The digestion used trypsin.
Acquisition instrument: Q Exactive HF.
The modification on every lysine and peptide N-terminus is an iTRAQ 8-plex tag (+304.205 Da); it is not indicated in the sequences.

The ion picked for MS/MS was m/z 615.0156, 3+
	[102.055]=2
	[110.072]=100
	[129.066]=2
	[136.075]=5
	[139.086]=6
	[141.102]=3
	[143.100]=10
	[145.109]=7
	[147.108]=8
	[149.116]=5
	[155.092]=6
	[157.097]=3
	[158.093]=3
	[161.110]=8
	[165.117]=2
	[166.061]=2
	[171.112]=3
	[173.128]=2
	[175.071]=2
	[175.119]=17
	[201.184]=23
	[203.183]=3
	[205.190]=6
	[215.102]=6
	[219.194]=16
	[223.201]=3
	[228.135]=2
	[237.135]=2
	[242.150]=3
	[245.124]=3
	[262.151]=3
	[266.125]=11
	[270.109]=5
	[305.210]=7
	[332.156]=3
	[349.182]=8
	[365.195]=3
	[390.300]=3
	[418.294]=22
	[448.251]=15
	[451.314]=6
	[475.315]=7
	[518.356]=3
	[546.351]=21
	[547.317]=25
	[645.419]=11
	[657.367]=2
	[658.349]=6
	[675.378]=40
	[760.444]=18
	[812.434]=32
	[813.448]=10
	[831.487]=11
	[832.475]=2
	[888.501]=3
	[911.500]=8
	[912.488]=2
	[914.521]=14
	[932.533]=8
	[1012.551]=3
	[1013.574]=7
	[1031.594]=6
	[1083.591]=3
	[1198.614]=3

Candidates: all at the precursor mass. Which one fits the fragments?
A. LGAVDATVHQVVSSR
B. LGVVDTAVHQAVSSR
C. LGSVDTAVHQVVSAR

LGAVDATVHQVVSSR, candidate A. For the b and y ions, the match counts are 19 for A, 6 for B and 4 for C.

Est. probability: 0.99
Ions assigned:
imm(H): 110.072
y6: 675.378
y7: 812.434
y5: 547.317
b1: 418.294
b3: 546.351
b5: 760.444
y1: 175.119
y4: 448.251
b7-H2O: 914.521
int. HQ: 266.125
b4: 645.419
b6: 831.487
b7: 932.533
y3: 349.182
y8: 911.500
b2: 475.315
b8-H2O: 1013.574
intact tag: 305.210
int. VD: 215.102
y6-NH3: 658.349
b8: 1031.594
y3-NH3: 332.156
y11: 1198.614
y9: 1012.551
a1: 390.300
int. VHQ: 365.195
a3: 518.356
int. AV: 171.112
y10: 1083.591
y2: 262.151
y1-NH3: 158.093
y2-NH3: 245.124
int. QV: 228.135
y6-H2O: 657.367
int. VH: 237.135
int. SS: 175.071
int. GA: 129.066